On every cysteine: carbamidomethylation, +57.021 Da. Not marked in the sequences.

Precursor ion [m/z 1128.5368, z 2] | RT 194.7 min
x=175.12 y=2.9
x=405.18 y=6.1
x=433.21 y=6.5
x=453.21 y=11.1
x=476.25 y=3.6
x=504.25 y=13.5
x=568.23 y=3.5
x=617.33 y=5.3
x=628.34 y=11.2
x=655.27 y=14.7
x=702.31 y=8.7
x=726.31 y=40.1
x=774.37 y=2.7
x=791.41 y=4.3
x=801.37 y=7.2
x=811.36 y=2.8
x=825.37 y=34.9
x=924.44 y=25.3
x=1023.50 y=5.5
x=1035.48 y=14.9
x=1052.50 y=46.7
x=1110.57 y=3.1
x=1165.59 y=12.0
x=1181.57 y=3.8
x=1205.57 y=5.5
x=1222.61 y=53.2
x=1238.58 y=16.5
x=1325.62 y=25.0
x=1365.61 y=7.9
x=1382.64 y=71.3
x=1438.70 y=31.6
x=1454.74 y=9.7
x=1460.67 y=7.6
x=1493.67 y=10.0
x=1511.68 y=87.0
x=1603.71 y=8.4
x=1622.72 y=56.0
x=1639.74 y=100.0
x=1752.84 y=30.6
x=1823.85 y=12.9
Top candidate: AFVDAIQECGIQVVASDYDR (prob. 0.99)
Elemental formula: C97H150N26O34S | Theoretical neutral mass: 2255.0528 Da | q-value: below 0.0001 | Protein match: Rhoptry protein ROP9 (BN1205_103560, A0A125YHP1) | Residues: 166-185 | Measured neutral mass: 2255.059 Da | Residues whose order the peaks leave open: A1-D4, Y18-D19
Marked peaks:
x=175.12 y=2.9 y1
x=405.18 y=6.1 ?
x=433.21 y=6.5 b4
x=453.21 y=11.1 y3
x=476.25 y=3.6 a5
x=504.25 y=13.5 b5
x=568.23 y=3.5 y4
x=617.33 y=5.3 b6
x=628.34 y=11.2 ?
x=655.27 y=14.7 y5
x=702.31 y=8.7 ?
x=726.31 y=40.1 y6
x=774.37 y=2.7 ?
x=791.41 y=4.3 ?
x=801.37 y=7.2 ?
x=811.36 y=2.8 y14-H2O++
x=825.37 y=34.9 y7
x=924.44 y=25.3 y8
x=1023.50 y=5.5 ?
x=1035.48 y=14.9 y9-NH3
x=1052.50 y=46.7 y9
x=1110.57 y=3.1 ?
x=1165.59 y=12.0 y10
x=1181.57 y=3.8 ?
x=1205.57 y=5.5 y11-NH3
x=1222.61 y=53.2 y11
x=1238.58 y=16.5 ?
x=1325.62 y=25.0 ?
x=1365.61 y=7.9 y12-NH3
x=1382.64 y=71.3 y12
x=1438.70 y=31.6 ?
x=1454.74 y=9.7 ?
x=1460.67 y=7.6 ?
x=1493.67 y=10.0 y13-H2O
x=1511.68 y=87.0 y13
x=1603.71 y=8.4 ?
x=1622.72 y=56.0 y14-NH3
x=1639.74 y=100.0 y14
x=1752.84 y=30.6 y15
x=1823.85 y=12.9 y16

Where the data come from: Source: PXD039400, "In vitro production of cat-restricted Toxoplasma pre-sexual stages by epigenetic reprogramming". The study covers Homo sapiens and Toxoplasma gondii RH. Conditions of this sample: strain: RH AP2XII-1 mAID / AP2XI-2 mAID; material: infected human foreskin fibroblast cells; genotype: AP2XII-1 and AP2XI-2 conditional double knockdown (auxin-inducible degron); treatment: indole-3-acetic acid (AP2 depletion); time: 48 h; medium: DMEM with 10% fetal bovine serum. The proteins underwent trypsin digestion. For these measurements the instrument was Q Exactive HF.